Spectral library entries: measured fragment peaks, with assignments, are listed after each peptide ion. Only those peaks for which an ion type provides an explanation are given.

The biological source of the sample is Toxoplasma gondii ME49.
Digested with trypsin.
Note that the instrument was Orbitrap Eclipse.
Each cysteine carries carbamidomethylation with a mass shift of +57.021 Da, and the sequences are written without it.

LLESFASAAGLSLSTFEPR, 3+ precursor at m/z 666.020
120.081 19 imm F
143.118 6 internal-GL-CO
171.113 4 internal-GL
173.128 14 internal-LS-CO
175.119 10 y1
183.113 3 internal-LS-H2O
199.181 36 a2
201.124 8 internal-LS
215.140 3 internal-LE-CO
227.176 23 b2
240.135 7 internal-GLS-H2O
243.134 7 internal-LE
255.146 12 y2-NH3
258.146 3 internal-GLS
272.172 54 y2
287.136 4 internal-SAAG
306.146 3 internal-SFA
329.182 3 internal-AGLS
356.219 3 b3
383.204 3 y3-H2O
401.215 14 y3
425.241 3 b4-H2O
548.283 30 y4
572.308 3 b5-H2O
631.318 3 y5-H2O
649.332 39 y5
661.356 4 b6
718.355 5 y6-H2O
730.376 9 b7-H2O
736.364 100 y6
748.388 4 b7
801.422 9 b8-H2O
819.427 7 b8
831.433 3 y7-H2O
849.448 30 y7
872.449 4 b9-H2O
890.465 5 b9
918.474 8 y8-H2O
929.476 10 b10-H2O
936.479 57 y8
947.489 11 b10
1049.563 6 y9
1088.570 4 y10-H2O
1106.582 18 y10
1177.622 7 y11
1248.652 3 y12
1335.690 5 y13
Match probability: 99%

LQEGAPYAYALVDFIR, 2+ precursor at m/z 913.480
120.080 1 imm F
136.074 2 imm Y
175.118 3 y1
187.070 1 internal-EG
225.122 5 b2-NH3
233.127 5 internal-PY-CO
240.097 1 internal-QE-H2O
242.149 11 b2
258.107 6 internal-QE
261.122 5 internal-PY
315.128 1 internal-QEG
332.159 3 internal-APY
343.196 1 a3
353.182 1 b3-H2O
371.191 4 b3
386.166 3 internal-QEGA
411.190 1 b4-NH3
428.213 2 b4
435.270 8 y3
471.255 3 a5
481.241 1 b5-H2O
499.251 2 b5
550.298 3 y4
566.259 2 internal-PYAYA
649.368 3 y5
664.355 3 y11^2
679.341 1 internal-PYAYAL
762.449 5 y6
833.487 8 y7
847.922 1 y15-H2O^2
996.551 12 y8
1067.587 14 y9
1230.652 7 y10
1310.675 1 y11-NH3
1327.705 100 y11
1398.742 5 y12
1455.762 14 y13
1566.791 2 y14-H2O
1584.805 17 y14
Match probability: 99%

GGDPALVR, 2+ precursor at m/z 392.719
72.080 40 imm V
86.096 39 imm L/I
87.055 12 a2
88.039 10 imm D
115.050 34 b2
141.102 20 internal-PA-CO
158.092 20 y1-NH3
169.097 23 internal-PA
173.056 6 internal-GD
175.119 58 y1
185.128 5 internal-AL
230.078 9 b3
257.161 6 y2-NH3
274.186 14 y2
278.184 65 y5^2
282.181 9 internal-PAL
387.272 46 y3
458.309 90 y4
555.362 100 y5
Match probability: 99%

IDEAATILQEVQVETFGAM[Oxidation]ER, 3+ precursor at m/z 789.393
120.080 54 imm F
175.118 34 y1
187.143 15 internal-TI-CO
197.127 12 internal-TI-H2O
200.138 11 internal-VQ-CO
201.122 32 a2
215.138 15 internal-TI
228.133 32 internal-VQ
229.117 52 b2
242.148 27 internal-LQ
245.075 13 internal-DE
258.107 21 internal-QE
316.112 35 internal-DEA
339.164 15 internal-QEV-H2O
357.175 25 internal-QEV
358.160 17 b3
371.190 28 internal-LQE
387.148 21 internal-DEAA
429.195 17 b4
451.193 12 y3
472.234 13 a5
500.232 15 b5
515.255 40 y5-CH4SO
522.231 19 y4
579.252 89 y5
583.268 66 b6-H2O
601.277 21 b6
662.321 30 y6-CH4SO
696.350 59 b7-H2O
714.360 27 b7
726.319 51 y6
763.370 40 y7-CH4SO
809.430 12 b8-H2O
827.368 74 y7
892.408 53 y8-CH4SO
938.401 11 y8-H2O
956.407 100 y8
991.474 39 y9-CH4SO
1055.471 70 y9
1066.528 11 b10-H2O
1084.536 26 b10
1119.534 38 y10-CH4SO
1183.537 53 y10
1218.608 10 y11-CH4SO
1411.658 9 y12
Match probability: 99%

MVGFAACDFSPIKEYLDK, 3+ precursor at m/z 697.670
120.080 28 imm F
129.102 14 y1-H2O
130.086 6 y1-NH3
133.043 7 imm C(cam)
136.076 5 imm Y
147.113 10 y1
177.102 11 internal-GF-CO
203.121 100 a2
205.097 19 internal-GF
231.116 23 b2
262.140 10 y2
276.135 20 internal-GFA
288.138 10 b3
347.102 7 internal-ACD
375.225 7 y3
418.139 5 internal-AACD
503.292 5 y8^2
538.291 12 y4
667.328 7 y5
757.869 14 y12^2
758.368 16 y12^2 iso1
793.390 16 y13^2
795.421 12 y6
828.907 14 y14^2
829.406 22 y14^2 iso1
930.945 27 y16^2
931.449 54 y16^2 iso1
1005.558 29 y8
1092.597 23 y9
1239.664 13 y10
1354.682 11 y11
1514.709 9 y12
1515.720 10 y12 iso1
1585.764 11 y13
Match probability: 99%

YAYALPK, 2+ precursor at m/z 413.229
84.080 8 imm K-NH3
86.096 22 imm L/I
101.107 1 imm K
129.102 14 y1-H2O
130.086 3 y1-NH3
136.075 100 imm Y
147.113 9 y1
157.133 3 internal-AL-CO
185.128 1 internal-AL
207.113 34 a2
211.144 2 internal-LP
226.155 9 y2-H2O
235.108 20 b2
244.166 60 y2
306.145 15 internal-AYA
348.191 1 internal-YAL
357.249 7 y3
398.172 2 b3
419.231 1 internal-AYAL
428.288 5 y4
591.350 11 y5
662.387 10 y6
Match probability: 99%